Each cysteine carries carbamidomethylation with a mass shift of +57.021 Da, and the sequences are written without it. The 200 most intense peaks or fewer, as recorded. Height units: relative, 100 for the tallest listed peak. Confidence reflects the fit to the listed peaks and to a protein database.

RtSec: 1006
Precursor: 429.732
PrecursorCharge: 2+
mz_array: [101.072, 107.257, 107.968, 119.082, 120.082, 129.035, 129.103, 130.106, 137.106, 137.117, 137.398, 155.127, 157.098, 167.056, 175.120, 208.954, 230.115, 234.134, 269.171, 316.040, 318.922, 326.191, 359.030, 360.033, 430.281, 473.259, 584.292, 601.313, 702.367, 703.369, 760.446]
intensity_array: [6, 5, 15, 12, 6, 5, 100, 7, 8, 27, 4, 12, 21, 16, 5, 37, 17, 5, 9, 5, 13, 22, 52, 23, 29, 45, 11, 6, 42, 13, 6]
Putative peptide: GVTQFGNK[Label:13C(6)15N(2)]
Conf.: 0.99
Modified residues: a heavy SILAC label on K8
Molecular formula: C31[13C]6H59N9[15N]2O12
Monoisotopic mass: 857.4487 Da
Bonds covered: 6 of 7
From protein: Cleavage and polyadenylation specificity factor subunit 5 (NUDT21, O43809)
Position in protein: 16-23
Matched peaks: 101.072: imm. Q | 120.082: imm. F | 129.103: a2 | 130.106: a2 isotope | 137.117: y1-H2O | 155.127: y1 | 157.098: b2 | 230.115: internal-TQ | 269.171: y2 | 326.191: y3 | 473.259: y4 | 584.292: y5-NH3 | 601.313: y5 | 702.367: y6 | 703.369: y6 isotope

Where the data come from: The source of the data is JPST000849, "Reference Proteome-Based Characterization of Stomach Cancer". This sample is of Homo sapiens origin. Gastric cancer cell lysates mixed with a heavy SILAC-labelled reference proteome, digested, peptides fractionated, and fractions analysed by LC-MS/MS on a Q Exactive. Experimental condition: strain: SNU-5; material: cells; health: stomach cancer; fraction: fraction 7. Digestion: trypsin. The instrument in this experiment was Q Exactive; ions were fragmented by HCD.